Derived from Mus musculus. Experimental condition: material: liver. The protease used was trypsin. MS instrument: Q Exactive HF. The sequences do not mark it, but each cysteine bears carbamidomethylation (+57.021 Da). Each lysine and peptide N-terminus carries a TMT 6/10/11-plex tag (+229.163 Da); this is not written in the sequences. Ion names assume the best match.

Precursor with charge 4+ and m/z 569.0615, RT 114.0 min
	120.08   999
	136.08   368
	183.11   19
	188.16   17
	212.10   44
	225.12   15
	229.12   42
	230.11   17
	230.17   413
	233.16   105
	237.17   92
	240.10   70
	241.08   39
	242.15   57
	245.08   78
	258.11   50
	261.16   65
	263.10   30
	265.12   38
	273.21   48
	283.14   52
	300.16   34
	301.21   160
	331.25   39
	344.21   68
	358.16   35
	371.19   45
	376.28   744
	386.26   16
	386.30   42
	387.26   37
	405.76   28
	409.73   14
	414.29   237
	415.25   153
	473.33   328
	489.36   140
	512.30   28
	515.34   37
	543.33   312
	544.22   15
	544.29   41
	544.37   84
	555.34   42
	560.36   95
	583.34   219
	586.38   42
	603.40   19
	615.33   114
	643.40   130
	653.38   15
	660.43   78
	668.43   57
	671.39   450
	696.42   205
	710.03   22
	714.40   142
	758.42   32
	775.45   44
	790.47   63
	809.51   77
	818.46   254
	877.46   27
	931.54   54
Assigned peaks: 376.28 y1+ +K; 489.36 y2+ +L; 603.40 y3+ +N; 660.43 y4+ +G; 775.45 y5+ +D; 301.21 b1+ +A; 414.29 b2+ +L; 543.33 b3+ +E; 671.39 b4+ +Q; 818.46 b5+ +F; 931.54 b6+ +L; 586.38 y3-NH3+; 643.40 y4-NH3+; 758.42 y5-NH3+; 653.38 b4-H2O+; 273.21 a1+; 386.30 a2+; 515.34 a3+; 790.47 a5+; 230.11 internal EQ-CO; 233.16 internal FL-CO; 240.10 internal EQ-H2O; 242.15 internal LQ; 258.11 internal EQ; 261.16 internal FL; 263.10 internal FD; 371.19 internal LEQ; 120.08 imm F; 136.08 imm Y; 230.17 intact tag
Peptide call: ALEQFLQEYFDGNLK (prob. 99%)
Modified residues: only the fixed ones; Monoisotopic mass: 2272.2145 Da; Taxon: Mus musculus; Observed mass: 2272.217 Da; Residues whose order the peaks leave open: Q7-F10
Probable co-eluting peptide: NAPAIIFIDELDAIAPK (4+, m/z 568.09): 415.25 b2+; 473.33 y2+; 512.30 b3+; 544.37 y3+; 583.34 b4+; 696.42 b5+; 809.51 b6+